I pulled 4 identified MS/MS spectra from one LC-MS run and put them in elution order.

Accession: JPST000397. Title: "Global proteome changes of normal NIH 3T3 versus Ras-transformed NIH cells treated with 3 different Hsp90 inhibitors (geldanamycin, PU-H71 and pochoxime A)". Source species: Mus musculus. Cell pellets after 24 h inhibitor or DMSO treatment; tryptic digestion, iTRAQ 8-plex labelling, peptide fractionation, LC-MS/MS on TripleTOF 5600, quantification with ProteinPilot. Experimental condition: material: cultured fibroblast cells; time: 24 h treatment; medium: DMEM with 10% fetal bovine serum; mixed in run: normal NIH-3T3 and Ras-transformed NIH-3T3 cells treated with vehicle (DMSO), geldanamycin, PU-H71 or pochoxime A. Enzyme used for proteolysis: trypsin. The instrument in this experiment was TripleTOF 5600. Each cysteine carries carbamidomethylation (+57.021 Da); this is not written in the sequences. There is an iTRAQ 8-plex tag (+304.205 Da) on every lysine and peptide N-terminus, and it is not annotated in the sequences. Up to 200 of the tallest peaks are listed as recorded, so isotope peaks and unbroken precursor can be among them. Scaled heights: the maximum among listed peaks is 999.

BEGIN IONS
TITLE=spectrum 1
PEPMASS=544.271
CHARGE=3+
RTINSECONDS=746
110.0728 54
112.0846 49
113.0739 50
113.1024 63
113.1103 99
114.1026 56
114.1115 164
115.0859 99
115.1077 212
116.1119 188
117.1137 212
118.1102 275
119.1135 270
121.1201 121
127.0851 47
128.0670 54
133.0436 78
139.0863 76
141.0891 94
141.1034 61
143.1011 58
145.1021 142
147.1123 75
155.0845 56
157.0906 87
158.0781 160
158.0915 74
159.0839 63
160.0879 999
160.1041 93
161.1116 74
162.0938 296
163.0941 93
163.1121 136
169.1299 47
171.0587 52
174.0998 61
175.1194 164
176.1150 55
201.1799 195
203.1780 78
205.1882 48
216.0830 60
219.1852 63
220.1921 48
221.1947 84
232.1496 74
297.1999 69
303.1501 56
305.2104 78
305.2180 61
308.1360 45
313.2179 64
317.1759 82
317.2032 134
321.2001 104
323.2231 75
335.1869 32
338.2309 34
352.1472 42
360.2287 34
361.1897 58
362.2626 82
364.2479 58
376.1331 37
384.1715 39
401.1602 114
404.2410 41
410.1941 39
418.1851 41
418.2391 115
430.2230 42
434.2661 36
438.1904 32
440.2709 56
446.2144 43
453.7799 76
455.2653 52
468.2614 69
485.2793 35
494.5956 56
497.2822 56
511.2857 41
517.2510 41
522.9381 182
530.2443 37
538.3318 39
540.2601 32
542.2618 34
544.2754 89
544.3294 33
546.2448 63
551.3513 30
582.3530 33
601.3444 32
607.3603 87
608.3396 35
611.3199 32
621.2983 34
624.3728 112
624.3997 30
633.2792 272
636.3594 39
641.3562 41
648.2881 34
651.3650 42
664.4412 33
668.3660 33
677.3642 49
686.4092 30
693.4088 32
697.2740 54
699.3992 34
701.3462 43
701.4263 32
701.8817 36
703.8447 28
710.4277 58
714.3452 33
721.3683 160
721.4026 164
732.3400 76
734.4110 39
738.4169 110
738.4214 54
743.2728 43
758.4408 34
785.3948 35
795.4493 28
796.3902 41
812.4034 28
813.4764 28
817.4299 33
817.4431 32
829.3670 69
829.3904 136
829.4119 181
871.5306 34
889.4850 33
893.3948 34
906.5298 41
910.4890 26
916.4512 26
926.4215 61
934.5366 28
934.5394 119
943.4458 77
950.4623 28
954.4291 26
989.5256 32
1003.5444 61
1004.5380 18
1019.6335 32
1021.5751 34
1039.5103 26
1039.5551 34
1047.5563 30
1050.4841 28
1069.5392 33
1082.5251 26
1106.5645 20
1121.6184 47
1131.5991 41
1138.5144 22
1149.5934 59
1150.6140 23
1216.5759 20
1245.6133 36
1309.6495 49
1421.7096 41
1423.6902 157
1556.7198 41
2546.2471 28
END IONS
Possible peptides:
1. YRNPVSQCM[Oxidation]R - very likely, 90%
Modified residues: oxidation on M9 | Formula: C60[13C]7H111N22[15N]O20S2 | Organism: Mus musculus
Fragment matches:
tag reporter: 118.11
y5-CH4SO+: 633.28
tag reporter: 119.11
tag reporter: 115.11
tag reporter: 117.11
tag reporter: 116.11
p-CH4SO+++: 522.94
tag reporter: 114.11
y1+: 175.12
b3-NH3+: 721.40
tag reporter: 121.12
b5+: 934.54
b4++: 418.24
b2+: 624.37
tag reporter: 113.11
p+++: 544.28
b2-NH3+: 607.36
whole tag: 305.21
immonium C(cam): 133.04
y8-CH4SO+: 943.45
y6-CH4SO+: 732.34
y1-NH3+: 158.09
y4-CH4SO+: 546.24
tag reporter: 113.10
b6-H2O+: 1003.54
a3+: 710.43
tag reporter: 114.10
y5+: 697.27
b3+: 738.42
b8+: 1309.65
b7-H2O+: 1131.60
y3-CH4SO+: 418.19
b6++: 511.29
b6+: 1021.58
y7+: 893.39
y7-H2O++: 438.19

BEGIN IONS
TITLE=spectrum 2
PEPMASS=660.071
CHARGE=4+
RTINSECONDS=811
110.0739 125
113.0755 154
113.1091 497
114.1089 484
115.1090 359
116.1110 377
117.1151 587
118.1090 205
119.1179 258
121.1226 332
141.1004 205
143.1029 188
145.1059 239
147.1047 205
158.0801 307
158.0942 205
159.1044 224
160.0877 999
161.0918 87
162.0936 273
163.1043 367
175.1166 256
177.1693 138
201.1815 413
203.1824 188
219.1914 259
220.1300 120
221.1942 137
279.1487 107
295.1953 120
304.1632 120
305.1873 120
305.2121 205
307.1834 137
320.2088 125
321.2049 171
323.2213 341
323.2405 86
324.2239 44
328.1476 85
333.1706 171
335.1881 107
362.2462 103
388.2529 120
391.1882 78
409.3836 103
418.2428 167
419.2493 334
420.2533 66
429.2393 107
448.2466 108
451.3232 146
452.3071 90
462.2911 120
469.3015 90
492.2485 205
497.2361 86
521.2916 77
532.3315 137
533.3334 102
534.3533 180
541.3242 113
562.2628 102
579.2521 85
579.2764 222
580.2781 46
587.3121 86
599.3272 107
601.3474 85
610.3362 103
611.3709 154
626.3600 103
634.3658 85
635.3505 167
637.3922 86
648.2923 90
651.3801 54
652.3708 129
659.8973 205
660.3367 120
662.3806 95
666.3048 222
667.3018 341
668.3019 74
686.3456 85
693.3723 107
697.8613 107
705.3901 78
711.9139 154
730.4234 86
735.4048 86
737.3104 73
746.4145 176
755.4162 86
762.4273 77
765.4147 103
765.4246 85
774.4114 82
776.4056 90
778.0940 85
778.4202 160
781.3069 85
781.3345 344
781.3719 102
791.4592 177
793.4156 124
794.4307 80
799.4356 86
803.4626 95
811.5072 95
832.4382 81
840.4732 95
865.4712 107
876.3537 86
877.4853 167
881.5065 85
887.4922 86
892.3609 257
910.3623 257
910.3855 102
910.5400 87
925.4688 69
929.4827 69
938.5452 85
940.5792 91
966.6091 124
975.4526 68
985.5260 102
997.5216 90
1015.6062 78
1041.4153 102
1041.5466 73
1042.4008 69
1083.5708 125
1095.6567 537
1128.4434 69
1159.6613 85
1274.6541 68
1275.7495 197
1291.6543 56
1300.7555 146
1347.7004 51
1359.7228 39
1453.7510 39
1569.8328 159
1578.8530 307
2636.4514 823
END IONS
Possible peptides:
1. TKQEPTESSMEDSSTTDR - near certain, 99%
Modified residues: only the fixed ones | Formula: C92[13C]14H177N29[15N]2O44S | Organism: Mus musculus
Fragment matches:
tag reporter: 117.12
b4+: 1095.66
tag reporter: 113.11
tag reporter: 114.11
tag reporter: 116.11
tag reporter: 115.11
y7+: 781.33
tag reporter: 121.12
b9-H2O+: 1578.85
tag reporter: 119.12
y8-H2O+: 892.36
y1+: 175.12
y5+: 579.28
y6+: 666.30
tag reporter: 118.11
y1-NH3+: 158.09
whole tag: 305.21
y4+: 492.25
b6-H2O+: 1275.75
b8-H2O++: 746.41
b7++: 711.91
b3+: 966.61
y8+: 910.39
y9+: 1041.42
y6-H2O+: 648.29
b8++: 755.42
EPT internal: 328.15
y3+: 391.19
y10+: 1128.44
y5+ isotope: 580.28

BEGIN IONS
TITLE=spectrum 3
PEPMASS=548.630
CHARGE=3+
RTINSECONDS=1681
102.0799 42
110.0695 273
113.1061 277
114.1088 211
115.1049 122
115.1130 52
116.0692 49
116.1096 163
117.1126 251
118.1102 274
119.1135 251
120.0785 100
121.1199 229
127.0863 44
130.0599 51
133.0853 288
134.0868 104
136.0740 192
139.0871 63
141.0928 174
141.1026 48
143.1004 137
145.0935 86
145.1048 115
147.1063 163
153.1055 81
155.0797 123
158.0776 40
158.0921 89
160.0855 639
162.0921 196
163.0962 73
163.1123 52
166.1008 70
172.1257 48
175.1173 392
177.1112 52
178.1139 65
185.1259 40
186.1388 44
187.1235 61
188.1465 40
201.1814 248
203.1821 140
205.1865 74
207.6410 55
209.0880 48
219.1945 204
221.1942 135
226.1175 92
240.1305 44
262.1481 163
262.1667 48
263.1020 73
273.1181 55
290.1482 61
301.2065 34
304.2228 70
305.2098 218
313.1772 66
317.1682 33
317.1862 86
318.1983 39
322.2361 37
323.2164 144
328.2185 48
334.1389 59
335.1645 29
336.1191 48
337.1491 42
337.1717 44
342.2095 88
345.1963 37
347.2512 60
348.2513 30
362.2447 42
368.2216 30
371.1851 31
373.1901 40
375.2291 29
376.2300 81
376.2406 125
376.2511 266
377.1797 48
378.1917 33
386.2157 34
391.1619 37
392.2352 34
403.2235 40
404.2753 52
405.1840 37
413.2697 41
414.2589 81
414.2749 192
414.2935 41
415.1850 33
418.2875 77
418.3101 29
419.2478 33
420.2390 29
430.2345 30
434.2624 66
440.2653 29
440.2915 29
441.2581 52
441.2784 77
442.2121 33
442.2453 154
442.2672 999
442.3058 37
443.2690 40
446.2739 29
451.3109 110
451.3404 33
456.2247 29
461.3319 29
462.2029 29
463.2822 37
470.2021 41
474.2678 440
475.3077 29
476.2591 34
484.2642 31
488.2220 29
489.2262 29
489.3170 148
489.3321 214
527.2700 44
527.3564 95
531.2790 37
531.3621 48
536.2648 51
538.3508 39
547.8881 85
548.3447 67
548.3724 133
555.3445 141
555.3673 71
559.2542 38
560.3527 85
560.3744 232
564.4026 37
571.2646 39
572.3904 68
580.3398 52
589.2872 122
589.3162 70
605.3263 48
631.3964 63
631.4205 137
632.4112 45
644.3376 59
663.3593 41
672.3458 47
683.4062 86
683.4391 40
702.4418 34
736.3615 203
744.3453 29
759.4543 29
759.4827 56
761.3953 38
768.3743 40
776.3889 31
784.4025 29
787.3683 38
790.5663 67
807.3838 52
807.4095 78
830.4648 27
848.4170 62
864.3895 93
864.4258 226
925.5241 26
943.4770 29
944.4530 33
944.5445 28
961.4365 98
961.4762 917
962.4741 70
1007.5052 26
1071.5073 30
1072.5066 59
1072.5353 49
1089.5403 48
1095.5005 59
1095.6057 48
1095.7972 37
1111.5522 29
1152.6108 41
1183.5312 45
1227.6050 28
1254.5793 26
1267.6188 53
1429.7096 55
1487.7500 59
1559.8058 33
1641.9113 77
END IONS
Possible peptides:
1. HIQPGAFDALDR - near certain, 99%
Modified residues: only the fixed ones | Formula: C66[13C]7H114N21[15N]O21 | Organism: Mus musculus
Fragment matches:
b1+: 442.27
y9+: 961.48
y4+: 474.27
y1+: 175.12
tag reporter: 113.11
tag reporter: 118.11
immonium H: 110.07
tag reporter: 117.11
tag reporter: 119.11
tag reporter: 121.12
y8+: 864.43
tag reporter: 114.11
y6+: 736.36
a1+: 414.27
tag reporter: 116.11
tag reporter: 115.10
y5+: 589.29
a2+: 527.36
PGA internal: 226.12
y1-NH3+: 158.09
b3++: 342.21
b3+: 683.41
y7+: 807.41
y9+ isotope: 962.47
y2+: 290.15
AFD internal: 334.14
y10-NH3+: 1072.51
y2-NH3+: 273.12
tag reporter: 115.11
y10-H2O++: 536.26
y10+: 1089.54
b8-H2O+: 1152.61
PGAF internal: 373.19
y3+: 403.22
b1+ isotope: 443.27
PGAFDA internal: 559.25
GAFD internal: 391.16
DALD internal: 415.19
b5++: 419.25
y9-NH3+: 944.45
y10-H2O+: 1071.51
y9-H2O+: 943.48

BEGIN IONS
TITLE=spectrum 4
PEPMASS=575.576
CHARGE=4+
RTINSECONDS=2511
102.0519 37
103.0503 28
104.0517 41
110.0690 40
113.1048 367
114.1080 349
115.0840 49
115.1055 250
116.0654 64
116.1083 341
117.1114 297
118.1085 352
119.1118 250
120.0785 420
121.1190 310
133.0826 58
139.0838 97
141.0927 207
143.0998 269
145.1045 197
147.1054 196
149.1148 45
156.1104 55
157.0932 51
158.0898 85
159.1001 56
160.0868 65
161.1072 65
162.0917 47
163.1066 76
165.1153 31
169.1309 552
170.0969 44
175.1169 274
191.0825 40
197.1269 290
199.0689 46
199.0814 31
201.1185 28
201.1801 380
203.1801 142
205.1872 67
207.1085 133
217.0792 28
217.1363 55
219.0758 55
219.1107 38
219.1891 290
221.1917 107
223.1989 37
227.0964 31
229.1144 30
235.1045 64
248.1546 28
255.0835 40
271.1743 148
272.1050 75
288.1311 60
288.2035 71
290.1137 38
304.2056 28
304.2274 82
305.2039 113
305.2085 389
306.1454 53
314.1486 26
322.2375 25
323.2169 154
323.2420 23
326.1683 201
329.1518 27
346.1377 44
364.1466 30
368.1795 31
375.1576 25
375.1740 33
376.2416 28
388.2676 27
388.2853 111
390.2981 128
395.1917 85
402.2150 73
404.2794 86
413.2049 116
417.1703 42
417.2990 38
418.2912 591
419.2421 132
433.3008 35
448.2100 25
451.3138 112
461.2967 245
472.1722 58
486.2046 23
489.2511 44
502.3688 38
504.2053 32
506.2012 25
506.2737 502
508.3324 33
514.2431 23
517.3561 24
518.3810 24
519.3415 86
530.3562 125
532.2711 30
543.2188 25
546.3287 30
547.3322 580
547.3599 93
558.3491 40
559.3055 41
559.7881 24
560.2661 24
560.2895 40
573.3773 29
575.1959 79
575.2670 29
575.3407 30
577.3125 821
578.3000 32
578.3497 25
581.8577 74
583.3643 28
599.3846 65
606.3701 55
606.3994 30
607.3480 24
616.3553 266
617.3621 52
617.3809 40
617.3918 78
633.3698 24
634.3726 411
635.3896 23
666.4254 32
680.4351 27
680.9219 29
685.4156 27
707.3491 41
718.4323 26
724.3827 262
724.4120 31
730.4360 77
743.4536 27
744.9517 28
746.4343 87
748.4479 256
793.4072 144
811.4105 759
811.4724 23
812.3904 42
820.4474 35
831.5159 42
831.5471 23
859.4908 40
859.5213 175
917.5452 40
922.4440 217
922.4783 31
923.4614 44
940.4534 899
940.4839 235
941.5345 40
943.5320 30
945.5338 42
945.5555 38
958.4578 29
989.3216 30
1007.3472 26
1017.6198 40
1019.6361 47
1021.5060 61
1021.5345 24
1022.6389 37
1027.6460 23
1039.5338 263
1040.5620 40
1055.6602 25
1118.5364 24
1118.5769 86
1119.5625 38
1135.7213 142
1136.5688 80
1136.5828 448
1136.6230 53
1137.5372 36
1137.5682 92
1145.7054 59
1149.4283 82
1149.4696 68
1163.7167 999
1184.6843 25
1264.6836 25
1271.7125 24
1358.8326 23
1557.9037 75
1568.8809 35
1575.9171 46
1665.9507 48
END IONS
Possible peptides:
1. LESPKPVESFASMLR - near certain, 99%
Modified residues: only the fixed ones | Formula: C89[13C]14H171N25[15N]2O29S | Organism: Mus musculus
Fragment matches:
b5+: 1163.72
y8+: 940.45
y5+: 577.31
y7+: 811.41
b1+: 418.29
b2+: 547.33
y4+: 506.27
y10+: 1136.58
b3+: 634.37
tag reporter: 113.10
tag reporter: 118.11
tag reporter: 114.11
tag reporter: 116.11
tag reporter: 121.12
tag reporter: 117.11
PV internal: 197.13
y1+: 175.12
b3-H2O+: 616.36
y9+: 1039.53
y6+: 724.38
tag reporter: 115.11
tag reporter: 119.11
y8-H2O+: 922.44
PVE internal: 326.17
y2-NH3+: 271.17
y7-H2O+: 793.41
a5+: 1135.72
y3+: 419.24
a1+: 390.30
PK internal: 530.36
PVES internal: 413.20
ESPK internal: 746.43
a2+: 519.34
y10-H2O+: 1118.58
y1-NH3+: 158.09
SPK internal: 617.39
b9-H2O+: 1557.90
ASM-H2O internal: 272.11
y3-NH3+: 402.22
y2+: 288.20
SPK-H2O internal: 599.38
y9-H2O+: 1021.51
SFA-H2O internal: 288.13
b5-H2O+: 1145.71
a3+: 606.37
SFA internal: 306.15
b3-H2O+ isotope: 617.36
y12+: 1665.95
b9+: 1575.92
ES-H2O internal: 199.07
y4-NH3+: 489.25
ESF-H2O internal: 346.14
immonium M: 104.05
y5-H2O+: 559.31
y6-NH3+: 707.35
y5-NH3+: 560.29
ASM internal: 290.11
FA internal: 219.11
y10-NH3+: 1119.56
y11+: 1568.88
ESF internal: 364.15
ES internal: 217.08
b8++: 744.95
b7++: 680.44
PVESF internal: 560.27
y10-H2O++: 559.79